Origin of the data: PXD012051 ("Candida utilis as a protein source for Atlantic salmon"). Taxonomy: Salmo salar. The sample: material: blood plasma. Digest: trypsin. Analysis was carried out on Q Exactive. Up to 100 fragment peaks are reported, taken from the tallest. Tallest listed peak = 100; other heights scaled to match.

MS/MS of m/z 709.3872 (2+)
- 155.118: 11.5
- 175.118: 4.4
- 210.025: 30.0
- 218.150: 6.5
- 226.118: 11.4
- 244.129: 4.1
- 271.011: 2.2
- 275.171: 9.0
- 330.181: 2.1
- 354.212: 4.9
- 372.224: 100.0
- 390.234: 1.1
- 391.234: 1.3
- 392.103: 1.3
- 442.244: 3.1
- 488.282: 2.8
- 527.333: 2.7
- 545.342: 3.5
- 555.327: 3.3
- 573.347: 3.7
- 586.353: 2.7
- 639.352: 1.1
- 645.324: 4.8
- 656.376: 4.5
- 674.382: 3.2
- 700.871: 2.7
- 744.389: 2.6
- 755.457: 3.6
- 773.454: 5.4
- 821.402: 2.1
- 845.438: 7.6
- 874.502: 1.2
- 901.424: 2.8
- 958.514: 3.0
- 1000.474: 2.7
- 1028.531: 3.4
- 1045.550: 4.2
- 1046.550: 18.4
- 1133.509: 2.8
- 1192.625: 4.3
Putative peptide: [+26.0157]-KAFSLTVTGDPGAK
Conf.: fairly high, 90%
PTMs: an acetaldehyde adduct on the N-terminus; Theoretical neutral mass: 1416.7613 Da; Error: -1.0 ppm; Intensity explained: 74%; Backbone bonds with an ion: 11 of 13; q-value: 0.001; Measured neutral mass: 1416.760 Da; Stretches of unproven order: G9-D10, A13-K14
Peaks accounted for:
155.12	b1
218.15	y2
226.12	internal PGA
275.17	y3
354.21	y4-H2O
372.22	y4
442.24	b4-H2O
555.33	b5-H2O
645.32	y7
656.38	b6-H2O
674.38	b6
700.87	p-NH3²⁺
744.39	y8
773.45	b7
845.44	y9
874.50	b8
958.51	y10
1028.53	b10-H2O
1045.55	y11
1046.55	b10
1192.63	y12